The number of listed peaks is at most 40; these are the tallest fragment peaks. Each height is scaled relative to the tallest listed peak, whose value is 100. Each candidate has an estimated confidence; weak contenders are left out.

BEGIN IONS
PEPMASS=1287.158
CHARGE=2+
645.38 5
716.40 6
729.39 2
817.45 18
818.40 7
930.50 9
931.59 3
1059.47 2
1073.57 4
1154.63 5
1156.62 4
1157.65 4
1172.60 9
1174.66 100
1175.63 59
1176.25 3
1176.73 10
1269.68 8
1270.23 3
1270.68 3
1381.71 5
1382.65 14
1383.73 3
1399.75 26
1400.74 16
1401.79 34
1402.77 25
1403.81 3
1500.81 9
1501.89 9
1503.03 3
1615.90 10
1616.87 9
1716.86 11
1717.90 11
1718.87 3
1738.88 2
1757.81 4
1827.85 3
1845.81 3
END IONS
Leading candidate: IELSSAQQTDVNLPFITADQTGPK (fairly high)
Explained intensity: 90%
Bond coverage: 10 of 23
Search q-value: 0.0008
Order taken from the database: I1-Q7, N12-L13, P14-F15, D19-K24
What each peak is:
y_6+	645.38
y_7+	716.40
y_8+	817.45
y_9+	930.50
y_11+	1174.66
y_13+	1401.79
y_14+	1500.81
y_15+	1615.90
y_16+	1716.86
b_7+	729.39
b_10+	1073.57
b_11+	1172.60
b_13+	1399.75
y_11-H2O+	1156.62
b_11-H2O+	1154.63
b_13-H2O+	1381.71
b_13-NH3+	1382.65
b_16-H2O+	1738.88
b_12-NH3+ or y_12-H2O+	1269.68
y_8+ M+1	818.40
y_9+ M+1	931.59
y_11+ M+1	1175.63
b_13+ M+1	1400.74
y_13+ M+1	1402.77
y_14+ M+1	1501.89
y_15+ M+1	1616.87
y_16+ M+1	1717.90

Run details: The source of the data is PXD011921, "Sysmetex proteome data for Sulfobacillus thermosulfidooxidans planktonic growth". Digestion enzyme: trypsin. Data acquired on LTQ Orbitrap Elite. Fragment tolerance: 0.5 m/z.